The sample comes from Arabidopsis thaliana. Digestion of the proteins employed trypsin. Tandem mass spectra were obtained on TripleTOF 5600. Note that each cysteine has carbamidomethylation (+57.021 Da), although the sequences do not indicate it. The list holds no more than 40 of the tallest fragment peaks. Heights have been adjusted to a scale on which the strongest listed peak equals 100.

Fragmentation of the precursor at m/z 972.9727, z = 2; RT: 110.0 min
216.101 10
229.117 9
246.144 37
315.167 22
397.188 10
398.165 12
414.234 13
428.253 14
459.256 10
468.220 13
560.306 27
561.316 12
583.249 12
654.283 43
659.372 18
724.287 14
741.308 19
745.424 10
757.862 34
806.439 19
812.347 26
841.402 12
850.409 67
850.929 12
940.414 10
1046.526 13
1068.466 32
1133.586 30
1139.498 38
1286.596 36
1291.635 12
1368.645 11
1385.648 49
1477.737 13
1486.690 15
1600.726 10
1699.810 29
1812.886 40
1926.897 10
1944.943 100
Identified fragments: 246.144 -> y2, 459.256 -> y4, 560.306 -> y5, 659.372 -> y6, 806.439 -> y7, 1133.586 -> y10, 1477.737 -> y14, 397.188 -> b4, 468.220 -> b5, 583.249 -> b6, 654.283 -> b7, 741.308 -> b8, 812.347 -> b9, 940.414 -> b10, 1068.466 -> b11, 1139.498 -> b12, 1286.596 -> b13, 1385.648 -> b14, 1486.690 -> b15, 1600.726 -> b16, 1699.810 -> b17, 1812.886 -> b18, 229.117 -> y2-NH3, 724.287 -> b8-NH3, 1944.943 -> p, 315.167 -> int VTN, 398.165 -> int PNAD, 414.234 -> int VTNV, 428.253 -> int TNVI
Call: ANPNADASAQQAFVTNVIN
ID confidence: 0.99
Lower-ranked matches: none in contention
Modified residues: none; Elemental formula: C82H129N25O30; Theoretical neutral mass: 1943.9337 Da; Precursor error: -1.5 ppm; Explained intensity: 78%; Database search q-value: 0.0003; Peptide ends: one end was not made by the enzyme; Residues whose order the peaks leave open: A1-N4